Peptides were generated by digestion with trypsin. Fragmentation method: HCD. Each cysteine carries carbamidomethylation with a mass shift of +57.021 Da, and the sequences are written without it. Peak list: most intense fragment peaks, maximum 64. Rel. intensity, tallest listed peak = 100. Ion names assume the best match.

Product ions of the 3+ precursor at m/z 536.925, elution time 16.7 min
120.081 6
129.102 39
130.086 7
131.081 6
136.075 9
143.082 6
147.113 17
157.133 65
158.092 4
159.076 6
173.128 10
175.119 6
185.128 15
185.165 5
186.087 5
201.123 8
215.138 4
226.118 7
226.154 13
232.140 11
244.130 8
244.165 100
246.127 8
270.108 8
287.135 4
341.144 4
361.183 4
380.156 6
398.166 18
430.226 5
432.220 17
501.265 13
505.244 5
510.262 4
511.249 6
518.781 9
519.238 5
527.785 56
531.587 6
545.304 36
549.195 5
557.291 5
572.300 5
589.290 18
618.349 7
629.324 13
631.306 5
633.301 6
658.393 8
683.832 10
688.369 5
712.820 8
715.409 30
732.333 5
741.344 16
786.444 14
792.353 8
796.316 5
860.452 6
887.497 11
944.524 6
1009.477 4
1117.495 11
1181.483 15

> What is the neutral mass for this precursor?
1607.753 Da, i.e. (m/z − 1.00728) × 3.

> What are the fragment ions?
147.113 y(1) | 244.165 y(2) | 430.226 y(4) | 501.265 y(5) | 572.300 y(6) | 629.324 y(7) | 792.353 y(8) | 712.820 y(13)++ | 185.128 b(2) | 688.369 b(6) | 519.238 b(9)++ | 129.102 y(1)-H2O | 130.086 y(1)-NH3 | 226.154 y(2)-H2O | 157.133 a(2)

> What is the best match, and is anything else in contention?
AIDKM[Oxidation]IEM[Dioxidation]GAAADPK 90%

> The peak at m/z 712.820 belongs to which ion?
The peak at m/z 712.820 belongs to y(13)++, i.e. the last 13 residues (DKMIEMGAAADPK), charge 2+.